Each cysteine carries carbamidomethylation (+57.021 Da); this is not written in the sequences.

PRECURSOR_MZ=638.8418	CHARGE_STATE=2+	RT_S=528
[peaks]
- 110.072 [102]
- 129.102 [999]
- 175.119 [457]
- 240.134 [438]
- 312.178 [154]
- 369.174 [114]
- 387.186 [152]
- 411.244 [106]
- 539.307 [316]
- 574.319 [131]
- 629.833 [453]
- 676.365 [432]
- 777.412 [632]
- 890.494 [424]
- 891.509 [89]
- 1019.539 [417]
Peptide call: EKELTHQVHR
Conf.: 99%
Backbone bonds with an ion: 9 of 9
Source protein: Vinculin (DPMN_012852, A0A9D4N7T8)
Order taken from the database: none
Fragment annotation:
- immonium H, 110.072
- y1, 175.119
- b2-H2O, 240.134
- y2, 312.178
- b3-H2O, 369.174
- b3, 387.186
- y3, 411.244
- y4, 539.307
- y9^2, 574.319
- prec-H2O^2, 629.833
- y5, 676.365
- y6, 777.412
- y7, 890.494
- y8, 1019.539

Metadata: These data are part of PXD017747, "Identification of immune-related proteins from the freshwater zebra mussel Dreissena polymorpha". The specimen is from Dreissena polymorpha. The proteins were cleaved with trypsin. For these measurements the instrument was Q Exactive HF.